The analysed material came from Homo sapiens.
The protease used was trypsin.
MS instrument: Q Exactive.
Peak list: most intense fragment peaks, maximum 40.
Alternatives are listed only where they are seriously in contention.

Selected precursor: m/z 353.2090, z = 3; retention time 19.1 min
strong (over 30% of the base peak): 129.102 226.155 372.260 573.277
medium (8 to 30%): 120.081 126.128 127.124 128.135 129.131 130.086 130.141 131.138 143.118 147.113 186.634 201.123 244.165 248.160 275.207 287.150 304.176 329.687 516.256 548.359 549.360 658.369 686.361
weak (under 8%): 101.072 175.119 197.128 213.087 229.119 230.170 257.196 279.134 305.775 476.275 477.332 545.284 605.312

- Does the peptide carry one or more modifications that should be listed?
  No, there is none to report.

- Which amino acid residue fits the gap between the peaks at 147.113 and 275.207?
  The gap amounts to 128.094; the matching residue is lysine (K) at residue mass 128.095.

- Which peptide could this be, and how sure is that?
  FRPDGLPKK (99%)

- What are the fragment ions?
  y1 147.11, y2 275.21, y3 372.26, y3++ 186.63, b2 304.18, b4 516.26, b5 573.28, b6 686.36, y1-H2O 129.10, y1-NH3 130.09, y2-H2O 257.20, b2-NH3 287.15, a5 545.28, a6 658.37, int(PD) 213.09, int(PK) 226.16, imm F 120.08

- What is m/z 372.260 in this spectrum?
  The peak at m/z 372.260 is y3: the last 3 residues (PKK), charge 1+.